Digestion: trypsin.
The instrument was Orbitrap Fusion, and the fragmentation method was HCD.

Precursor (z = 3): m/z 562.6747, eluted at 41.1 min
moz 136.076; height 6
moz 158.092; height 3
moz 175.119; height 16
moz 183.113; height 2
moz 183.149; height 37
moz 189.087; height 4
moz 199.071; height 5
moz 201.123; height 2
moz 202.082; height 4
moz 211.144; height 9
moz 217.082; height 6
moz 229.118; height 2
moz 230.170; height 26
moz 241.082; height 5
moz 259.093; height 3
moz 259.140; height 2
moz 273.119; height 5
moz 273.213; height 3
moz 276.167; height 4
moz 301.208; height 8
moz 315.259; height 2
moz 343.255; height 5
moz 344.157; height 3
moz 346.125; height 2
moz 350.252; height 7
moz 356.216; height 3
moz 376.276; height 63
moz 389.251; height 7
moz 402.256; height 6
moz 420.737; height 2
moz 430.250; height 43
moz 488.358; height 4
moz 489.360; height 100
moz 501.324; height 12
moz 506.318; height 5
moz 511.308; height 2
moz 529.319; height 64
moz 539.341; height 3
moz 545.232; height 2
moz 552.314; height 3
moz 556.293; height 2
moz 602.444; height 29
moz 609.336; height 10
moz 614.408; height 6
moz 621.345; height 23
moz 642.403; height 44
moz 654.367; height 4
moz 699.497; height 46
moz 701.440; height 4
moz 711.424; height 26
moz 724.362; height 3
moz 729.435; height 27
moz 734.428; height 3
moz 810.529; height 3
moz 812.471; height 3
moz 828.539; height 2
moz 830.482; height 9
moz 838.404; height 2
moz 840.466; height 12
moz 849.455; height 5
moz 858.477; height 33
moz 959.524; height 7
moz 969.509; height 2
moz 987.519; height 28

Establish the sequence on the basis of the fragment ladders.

In neutral form, the 3+ precursor at m/z 562.6747 has a mass of 1685.002 Da.

Series: y; read from: C-terminus; start: water plus a proton (19.018):
y1 376.276: +357.258 = K(+229.16)
y2 489.360: +113.084 = L/I
y3 602.444: +113.084 = L/I
y4 699.497: +97.053 = P
y5 828.539: +129.042 = E
Delta (MH+ - last y): 857.47 = unidentified residues

b series, N-terminal residue first, counted from a proton (1.007):
b1 301.208: +300.201 = A with the terminal +229.16
b2 430.250: +129.042 = E
b3 529.319: +99.069 = V
b4 642.403: +113.084 = L/I
b5 729.435: +87.032 = S
b6 858.477: +129.042 = E
b7 987.519: +129.042 = E

Answer: the peptide is [TMT6plex]-AEVLSEEPILK[TMT6plex], with calculated mass 1685.002 Da. Note that the steps do not separate L from I.

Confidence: secure
Marked peaks: 489.360 (y2), 529.319 (b3), 376.276 (y1), 699.497 (y4), 642.403 (b4), 430.250 (b2), 183.149 (int. PI-CO), 858.477 (b6), 602.444 (y3), 987.519 (b7), 729.435 (b5), 230.170 (tag ion), 711.424 (b5-H2O), 501.324 (a3), 840.466 (b6-H2O), 830.482 (a6), 211.144 (int. PI), 301.208 (b1), 959.524 (a7), 350.252 (y4^2+), 217.082 (int. SE), 402.256 (a2), 614.408 (a4), 199.071 (int. SE-H2O), 241.082 (int. EE-H2O), 189.087 (int. SE-CO), 701.440 (a5), 259.093 (int. EE), 810.529 (y5-H2O), 273.213 (a1), 183.113 (int. LS-H2O), 229.118 (int. EV), 201.123 (int. LS), 969.509 (b7-H2O), 511.308 (b3-H2O), 346.125 (int. SEE), 828.539 (y5)